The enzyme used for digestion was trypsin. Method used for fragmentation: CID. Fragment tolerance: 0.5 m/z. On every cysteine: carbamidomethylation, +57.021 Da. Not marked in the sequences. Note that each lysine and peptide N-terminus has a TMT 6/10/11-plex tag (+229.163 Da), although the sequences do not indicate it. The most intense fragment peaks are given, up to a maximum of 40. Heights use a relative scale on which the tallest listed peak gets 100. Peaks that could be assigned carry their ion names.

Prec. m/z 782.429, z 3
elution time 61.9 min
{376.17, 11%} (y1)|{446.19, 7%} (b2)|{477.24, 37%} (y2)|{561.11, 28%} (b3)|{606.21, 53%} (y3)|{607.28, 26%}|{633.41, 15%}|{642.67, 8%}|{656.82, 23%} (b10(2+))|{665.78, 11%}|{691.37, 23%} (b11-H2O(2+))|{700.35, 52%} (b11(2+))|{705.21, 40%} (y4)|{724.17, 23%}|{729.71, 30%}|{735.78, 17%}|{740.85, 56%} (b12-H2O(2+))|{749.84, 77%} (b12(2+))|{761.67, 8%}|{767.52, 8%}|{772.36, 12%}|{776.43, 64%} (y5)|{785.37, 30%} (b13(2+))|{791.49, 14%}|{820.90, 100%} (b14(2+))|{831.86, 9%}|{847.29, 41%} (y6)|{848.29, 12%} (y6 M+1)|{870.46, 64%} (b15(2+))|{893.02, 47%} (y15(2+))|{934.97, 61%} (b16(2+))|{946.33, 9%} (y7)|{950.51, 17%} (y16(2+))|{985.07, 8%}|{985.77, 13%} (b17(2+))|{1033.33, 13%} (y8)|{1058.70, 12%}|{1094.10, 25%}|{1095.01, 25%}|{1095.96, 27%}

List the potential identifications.
SEDRPSSPQVSVAAVETK 0.99

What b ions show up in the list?
b2, b3, b10, b11, b12, b13, b14, b15, b16 and b17.

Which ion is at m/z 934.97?
The peak at m/z 934.97 is assigned to b16(2+), which represents the first 16 residues (SEDRPSSPQVSVAAVE), charge 2+.

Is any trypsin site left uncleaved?
No.